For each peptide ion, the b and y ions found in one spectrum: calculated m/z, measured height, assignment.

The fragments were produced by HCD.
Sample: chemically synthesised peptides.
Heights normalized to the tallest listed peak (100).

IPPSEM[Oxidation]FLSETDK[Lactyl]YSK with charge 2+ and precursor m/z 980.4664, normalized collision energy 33
[147.113,12] y1
[211.144,14] b2
[234.145,33] y2
[397.208,17] y3
[597.324,17] y4
[712.351,4] y5
[813.399,14] y6
[818.375,7] b7
[875.398,11] y14++
[923.924,100] y15++
[942.441,5] y7
[1029.474,24] y8
[1142.558,16] y9
[1289.626,14] y10
[1436.661,4] y11
[1749.789,18] y14

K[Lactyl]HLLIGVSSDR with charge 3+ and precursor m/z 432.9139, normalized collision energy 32
[175.119,63] y1
[189.093,2] y3++
[232.609,8] y4++
[282.143,1] y5++
[290.146,9] y2
[338.182,21] b2
[367.732,5] b6++
[377.178,24] y3
[451.266,31] b3
[464.210,100] y4
[561.811,1] b10++
[563.278,10] y5
[564.350,26] b4
[620.300,40] y6
[677.434,12] b5
[733.384,1] y7
[734.456,28] b6
[833.524,6] b7

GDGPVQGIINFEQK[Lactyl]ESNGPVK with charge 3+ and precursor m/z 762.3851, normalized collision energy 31
[147.113,62] y1
[173.056,2] b2
[230.077,5] b3
[246.181,3] y2
[327.130,1] b4
[343.234,17] y3
[400.255,42] y4
[426.198,28] b5
[465.748,10] y8++
[514.298,20] y5
[529.777,13] y9++
[554.257,21] b6
[594.299,10] y10++
[601.330,91] y6
[611.278,6] b7
[667.833,13] y11++
[724.362,41] b8
[724.854,6] y12++
[730.373,100] y7
[781.396,1] y13++
[837.446,26] b9
[930.479,76] y16++
[930.489,76] y8
[951.489,31] b10
[1058.548,69] y9
[1098.558,17] b11
[1187.590,46] y10
[1227.600,8] b12
[1334.659,7] y11
[1448.702,8] y12
[1561.786,2] y13

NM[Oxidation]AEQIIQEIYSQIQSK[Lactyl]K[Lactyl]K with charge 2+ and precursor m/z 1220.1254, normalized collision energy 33
[147.113,7] y1
[262.086,100] b2
[333.123,42] b3
[347.229,49] y2
[462.165,55] b4
[547.345,30] y3
[590.224,42] b5
[634.377,66] y4
[703.308,41] b6
[762.436,38] y5
[812.433,3] y12++
[816.392,10] b7
[875.520,31] y6
[1003.578,15] y7
[1073.493,9] b9
[1090.610,47] y8
[1186.577,4] b10
[1253.674,52] y9
[1366.758,26] y10
[1495.800,25] y11
[1623.859,23] y12
[1736.943,21] y13
[1850.027,6] y14

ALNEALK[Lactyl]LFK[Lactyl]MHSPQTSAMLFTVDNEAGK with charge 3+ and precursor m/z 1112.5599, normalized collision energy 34
[147.113,29] y1
[185.128,61] b2
[204.134,47] y2
[275.171,62] y3
[299.171,56] b3
[404.214,30] y4
[428.214,57] b4
[499.251,47] b5
[518.257,97] y5
[612.335,39] b6
[633.284,81] y6
[702.384,12] b11++
[732.352,67] y7
[812.451,30] b7
[833.400,87] y8
[925.535,19] b8
[966.960,15] y18++
[980.468,100] y9
[1093.552,52] y10
[1224.593,47] y11
[1262.614,13] y22++
[1295.630,14] y12
[1362.672,17] y23++
[1382.662,23] y13
[1466.733,14] b25++
[1483.710,19] y14
[1708.821,43] y16
[1795.853,30] y17

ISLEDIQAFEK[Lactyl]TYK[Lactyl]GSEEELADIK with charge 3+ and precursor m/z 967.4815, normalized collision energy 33
[147.113,31] y1
[201.123,18] b2
[260.197,28] y2
[314.207,7] b3
[375.224,18] y3
[446.261,22] y4
[558.277,19] b5
[559.345,18] y5
[671.361,6] b6
[688.388,13] y6
[799.420,14] b7
[817.430,17] y7
[870.457,10] b8
[946.473,6] y8
[1017.525,5] b9
[1033.505,24] y9
[1090.526,100] y10
[1146.568,11] b10
[1290.642,43] y11
[1453.706,19] y12
[1554.753,11] y13

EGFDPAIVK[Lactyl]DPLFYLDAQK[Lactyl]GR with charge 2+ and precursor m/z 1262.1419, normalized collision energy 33
[175.119,9] y1
[232.140,7] y2
[334.140,4] b3
[432.257,5] y3
[449.167,11] b4
[560.315,5] y4
[617.257,19] b6
[631.352,37] y5
[730.341,15] b7
[746.379,9] y6
[829.409,9] b8
[859.463,11] y7
[1022.527,17] y8
[1169.595,14] y9
[1379.732,100] y11
[1494.759,30] y12
[1694.875,28] y13
[1793.943,24] y14
[1907.027,7] y15